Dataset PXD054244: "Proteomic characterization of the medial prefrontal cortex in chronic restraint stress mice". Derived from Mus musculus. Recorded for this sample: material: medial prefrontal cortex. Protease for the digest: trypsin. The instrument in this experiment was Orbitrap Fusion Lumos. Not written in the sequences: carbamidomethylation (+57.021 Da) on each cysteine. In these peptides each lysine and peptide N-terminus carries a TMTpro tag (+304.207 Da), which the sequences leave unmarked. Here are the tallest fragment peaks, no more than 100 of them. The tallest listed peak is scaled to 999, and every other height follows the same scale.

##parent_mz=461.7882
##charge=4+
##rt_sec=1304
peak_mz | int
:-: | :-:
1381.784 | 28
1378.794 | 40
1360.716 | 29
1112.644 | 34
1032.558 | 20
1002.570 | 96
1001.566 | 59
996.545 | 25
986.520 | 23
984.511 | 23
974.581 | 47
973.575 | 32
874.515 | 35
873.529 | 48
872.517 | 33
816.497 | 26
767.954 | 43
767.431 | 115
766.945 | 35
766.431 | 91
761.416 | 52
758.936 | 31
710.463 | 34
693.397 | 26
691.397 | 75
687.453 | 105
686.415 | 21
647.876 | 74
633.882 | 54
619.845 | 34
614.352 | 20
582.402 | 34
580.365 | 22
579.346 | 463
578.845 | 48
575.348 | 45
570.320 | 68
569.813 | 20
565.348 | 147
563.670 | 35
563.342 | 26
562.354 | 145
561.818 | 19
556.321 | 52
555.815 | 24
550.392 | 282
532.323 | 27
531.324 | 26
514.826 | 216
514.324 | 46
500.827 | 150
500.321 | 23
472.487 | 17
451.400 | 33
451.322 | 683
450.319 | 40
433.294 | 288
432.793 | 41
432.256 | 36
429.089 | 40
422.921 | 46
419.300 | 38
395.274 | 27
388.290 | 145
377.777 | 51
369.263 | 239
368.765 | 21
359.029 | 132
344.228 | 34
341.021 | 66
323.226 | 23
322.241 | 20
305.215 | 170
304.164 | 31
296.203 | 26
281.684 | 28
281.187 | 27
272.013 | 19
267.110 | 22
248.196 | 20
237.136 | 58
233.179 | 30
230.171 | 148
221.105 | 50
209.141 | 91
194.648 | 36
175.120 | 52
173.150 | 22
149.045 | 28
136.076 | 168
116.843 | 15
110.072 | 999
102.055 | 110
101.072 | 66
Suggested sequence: KQYEHVK, probability 99%
Modifications: only the fixed ones; Formula: C66[13C]21H141N15[15N]6O21; Monoisotopic mass: 1843.1138 Da; Matched intensity: 55%; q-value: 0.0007; Taxon: Mus musculus; Measured neutral mass: 1843.124 Da
Peak assignments:
* 101.07 = Imm-Q
* 102.06 = Imm-E
* 110.07 = Imm-H
* 136.08 = Imm-Y
* 209.14 = HV-CO internal
* 237.14 = HV internal
* 267.11 = EH internal
* 305.22 = intact tag
* 344.23 = y3^2
* 369.26 = b1^2
* 432.26 = b5^3
* 433.29 = b2^2
* 451.32 = y1
* 514.83 = b3^2
* 550.39 = y2
* 579.35 = b4^2
* 647.88 = b5^2
* 687.45 = y3
* 816.50 = y4